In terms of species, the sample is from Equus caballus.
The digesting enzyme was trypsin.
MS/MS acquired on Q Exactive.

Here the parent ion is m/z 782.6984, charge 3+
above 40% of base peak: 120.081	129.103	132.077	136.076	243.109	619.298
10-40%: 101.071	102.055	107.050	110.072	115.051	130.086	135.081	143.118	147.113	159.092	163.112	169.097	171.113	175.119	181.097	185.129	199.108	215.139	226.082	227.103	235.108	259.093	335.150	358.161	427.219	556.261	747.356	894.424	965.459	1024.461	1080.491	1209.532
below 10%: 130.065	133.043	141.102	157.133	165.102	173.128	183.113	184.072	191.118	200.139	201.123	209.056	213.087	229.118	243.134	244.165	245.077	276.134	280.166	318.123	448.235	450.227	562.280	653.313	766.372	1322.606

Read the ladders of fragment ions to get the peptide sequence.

The precursor is at m/z 782.6984, its charge is 3+, and its neutral mass is 2345.073 Da.

y fragments, read from the C-terminus, starting with one water and one proton (19.018):
y1 175.119: +156.101 = R
y2 335.150: +160.031 = C(+57.02)
y3 448.235: +113.085 = L/I
y4 562.280: +114.045 = N
y5 619.298: +57.018 = G
y6 747.356: +128.058 = Q
y7 894.424: +147.068 = F
y8 965.459: +71.035 = A
y9 1080.491: +115.032 = D
y10 1209.532: +129.041 = E
y11 1322.606: +113.074 = L/I
Between the last y ion and the whole peptide (MH+): 1023.47 = a gap, left open

b series, reading in from the N-terminus, initial value a proton (1.007):
b2 243.109: +242.102 = a gap (could be N + Q, in either order)
b ion 766.372: +523.263 = a gap, left open
b ion 1024.461: +258.089 = possibly E + E

Reading, N- to C-terminus: <gap 242.102><gap 523.263><gap 258.089>LEDAFQGNLC[Carbamidomethyl]R (unresolved stretches are given as masses). Leu and Ile weigh the same, so both are written L.

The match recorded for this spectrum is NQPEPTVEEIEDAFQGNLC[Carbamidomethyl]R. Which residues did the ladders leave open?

NQ accounts for the 242.102 gap (calc. 242.102).
PEPTV accounts for the 523.263 gap (calc. 523.264).
EE accounts for the 258.089 gap (calc. 258.085).
Its calculated mass is 2345.059 Da, and the precursor gives 2345.073.

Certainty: secure, 99%
Matched peaks: 120.081 is immonium F, 619.298 is y5, 243.109 is b2, 102.055 is immonium E, 747.356 is y6, 175.119 is y1, 894.424 is y7, 965.459 is y8, 226.082 is b2-NH3, 1209.532 is y10, 335.150 is y2, 1080.491 is y9, 427.219 is int(EPTV), 101.071 is immonium Q, 556.261 is int(PTVEE), 358.161 is int(VEE), 1024.461 is b9, 133.043 is immonium C(cam), 1322.606 is y11, 318.123 is y2-NH3, 766.372 is b7, 653.313 is int(PEPTVE), 562.280 is y4, 448.235 is y3